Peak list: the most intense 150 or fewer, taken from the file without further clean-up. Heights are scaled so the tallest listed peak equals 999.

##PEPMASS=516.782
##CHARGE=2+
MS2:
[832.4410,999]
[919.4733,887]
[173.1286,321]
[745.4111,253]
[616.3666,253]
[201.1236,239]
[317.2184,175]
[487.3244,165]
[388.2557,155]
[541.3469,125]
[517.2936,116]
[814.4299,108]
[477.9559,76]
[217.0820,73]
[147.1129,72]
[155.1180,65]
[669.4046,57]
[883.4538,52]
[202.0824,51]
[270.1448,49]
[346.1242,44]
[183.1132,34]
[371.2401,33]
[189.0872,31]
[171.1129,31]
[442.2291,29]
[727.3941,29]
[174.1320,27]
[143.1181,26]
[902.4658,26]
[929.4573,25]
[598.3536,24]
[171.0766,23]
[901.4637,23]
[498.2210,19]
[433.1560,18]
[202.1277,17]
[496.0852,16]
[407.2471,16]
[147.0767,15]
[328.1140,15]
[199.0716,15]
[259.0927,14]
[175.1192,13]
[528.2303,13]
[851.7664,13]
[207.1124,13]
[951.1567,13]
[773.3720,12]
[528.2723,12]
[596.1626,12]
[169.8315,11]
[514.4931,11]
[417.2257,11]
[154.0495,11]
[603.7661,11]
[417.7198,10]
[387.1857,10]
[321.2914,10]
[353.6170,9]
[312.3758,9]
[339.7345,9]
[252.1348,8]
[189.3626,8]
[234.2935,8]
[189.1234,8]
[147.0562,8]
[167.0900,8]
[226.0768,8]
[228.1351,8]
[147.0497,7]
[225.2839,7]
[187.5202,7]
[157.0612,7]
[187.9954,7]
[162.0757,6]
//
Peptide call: LSSEEVAGLK
ID confidence: 99%
PTMs: none
Elemental formula: C44H77N11O17
Monoisotopic mass: 1031.5499 Da
Protein match: tRNA (uracil-5-)-methyltransferase homolog A (Trmt2a, Q8BNV1)
Residues: 327-336
Measured neutral mass: 1031.549 Da
Residues the ladder does not order: none
Annotated peaks: 147.1129 (y(1)), 317.2184 (y(3)), 388.2557 (y(4)), 487.3244 (y(5)), 616.3666 (y(6)), 745.4111 (y(7)), 832.4410 (y(8)), 919.4733 (y(9)), 201.1236 (b(2)), 773.3720 (b(8)), 598.3536 (y(6)-H2O), 727.3941 (y(7)-H2O), 814.4299 (y(8)-H2O), 901.4637 (y(9)-H2O), 183.1132 (b(2)-H2O), 270.1448 (b(3)-H2O), 528.2303 (b(5)-H2O), 173.1286 (a(2)), 143.1181 (int VA-CO), 171.1129 (int VA), 189.0872 (int SE-CO), 199.0716 (int SE-H2O), 217.0820 (int SE), 228.1351 (int VAG), 259.0927 (int EE), 328.1140 (int SEE-H2O), 346.1242 (int SEE), 433.1560 (int SSEE), 174.1320 (a(2) isotope), 202.1277 (b(2) isotope), 902.4658 (y(9)-H2O isotope)

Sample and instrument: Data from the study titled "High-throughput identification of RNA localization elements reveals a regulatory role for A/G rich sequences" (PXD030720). Organism: Mus musculus. The study identifies RNA sequence elements in mouse 3′ UTRs that direct transcripts to neurites, using a massively parallel reporter assay in neuronal cell lines. Proteins binding the identified localization elements were found by pull-down with desthiobiotinylated RNA probes from lysates of differentiated CAD or N2a cells, followed by LC-MS/MS. Proteolysis: trypsin. Note that the instrument was Q Exactive HF. Where isotope peaks gave a fragment's charge, it was converted to its singly charged m/z.